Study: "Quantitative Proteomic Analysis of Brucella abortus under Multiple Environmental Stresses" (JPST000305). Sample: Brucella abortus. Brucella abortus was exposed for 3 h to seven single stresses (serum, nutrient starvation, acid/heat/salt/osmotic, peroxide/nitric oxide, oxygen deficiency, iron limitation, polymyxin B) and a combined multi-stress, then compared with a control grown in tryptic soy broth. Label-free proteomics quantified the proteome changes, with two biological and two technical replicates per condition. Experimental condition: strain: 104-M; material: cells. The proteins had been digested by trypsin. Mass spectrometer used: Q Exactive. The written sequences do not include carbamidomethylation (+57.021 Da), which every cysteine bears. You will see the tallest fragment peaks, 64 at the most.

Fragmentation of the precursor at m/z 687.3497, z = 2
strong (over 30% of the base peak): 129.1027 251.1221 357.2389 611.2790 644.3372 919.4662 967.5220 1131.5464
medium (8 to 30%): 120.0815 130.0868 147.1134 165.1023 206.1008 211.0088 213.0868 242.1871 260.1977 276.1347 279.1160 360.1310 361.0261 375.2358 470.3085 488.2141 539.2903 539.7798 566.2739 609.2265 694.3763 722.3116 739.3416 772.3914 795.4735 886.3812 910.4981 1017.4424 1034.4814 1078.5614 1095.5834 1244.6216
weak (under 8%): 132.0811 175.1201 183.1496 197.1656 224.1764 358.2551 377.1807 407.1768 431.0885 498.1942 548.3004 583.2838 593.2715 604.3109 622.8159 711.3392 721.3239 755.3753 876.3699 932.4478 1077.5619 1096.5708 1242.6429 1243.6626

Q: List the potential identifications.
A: MFQGDTSHLPLK
Match probability: 99%
Lower-ranked matches: none

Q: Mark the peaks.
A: 251.1221: a2, 129.1027: y1-H2O, 967.5220: y9, 120.0815: imm F, 1078.5614: y10-NH3, 147.1134: y1, 539.7798: y10-NH3^2, 1095.5834: y10, 279.1160: b2, 795.4735: y7, 539.2903: y10-H2O^2, 1017.4424: b9, 910.4981: y8, 260.1977: y2, 130.0868: y1-NH3, 407.1768: b3, 1077.5619: y10-H2O, 548.3004: y10^2, 1242.6429: y11
Likely co-fragmented peptide: KLPDFQPGDTVR/2 at m/z 686.87, with 175.1201: y1, 242.1871: b2, 375.2358: y3, 644.3372: y6, 772.3914: y7, 919.4662: y8, 1131.5464: y10, 1244.6216: y11